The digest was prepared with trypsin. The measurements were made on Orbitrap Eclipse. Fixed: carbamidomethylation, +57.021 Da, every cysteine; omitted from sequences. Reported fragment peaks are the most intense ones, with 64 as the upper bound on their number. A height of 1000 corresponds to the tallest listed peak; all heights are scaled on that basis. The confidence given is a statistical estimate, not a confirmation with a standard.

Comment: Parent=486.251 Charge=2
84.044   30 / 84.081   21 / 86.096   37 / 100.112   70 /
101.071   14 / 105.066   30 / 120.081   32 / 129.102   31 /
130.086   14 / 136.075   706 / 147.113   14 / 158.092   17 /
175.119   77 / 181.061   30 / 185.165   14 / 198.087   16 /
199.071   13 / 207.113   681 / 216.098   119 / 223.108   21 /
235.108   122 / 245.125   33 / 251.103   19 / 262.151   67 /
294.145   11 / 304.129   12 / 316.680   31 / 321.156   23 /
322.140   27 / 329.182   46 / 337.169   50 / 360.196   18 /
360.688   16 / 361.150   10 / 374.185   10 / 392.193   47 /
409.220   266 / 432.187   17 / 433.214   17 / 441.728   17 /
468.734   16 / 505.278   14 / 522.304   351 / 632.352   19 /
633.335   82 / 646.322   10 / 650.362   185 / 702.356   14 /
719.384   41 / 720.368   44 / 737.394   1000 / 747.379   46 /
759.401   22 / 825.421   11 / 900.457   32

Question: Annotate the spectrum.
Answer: Q-NH3 immonium (84.044), L/I immonium (86.096), Q immonium (101.071), F immonium (120.081), Y immonium (136.075), y1-NH3 (158.092), y1 (175.119), SQ-H2O internal (198.087), a2 (207.113), SQ internal (216.098), YS-CO internal (223.108), b2 (235.108), y2-NH3 (245.125), YS internal (251.103), y2 (262.151), a3 (294.145), b3-H2O (304.129), y5-H2O 2+ (316.680), b3 (322.140), SQI internal (329.182), y6-H2O 2+ (360.196), y6-NH3 2+ (360.688), y3-NH3 (392.193), y3 (409.220), b4-H2O (432.187), y7-H2O 2+ (441.728), y4-NH3 (505.278), y4 (522.304), y5-H2O (632.352), y5-NH3 (633.335), y5 (650.362), y6-H2O (719.384), y6-NH3 (720.368), y6 (737.394), y7 (900.457)

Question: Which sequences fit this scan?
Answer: AYSQIFSR (confidence 99%)

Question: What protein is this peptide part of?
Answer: Integrase zinc-binding domain-containing protein (KIW84_044602, A0A9D5AVK7, Pisum sativum), residues 384 to 391.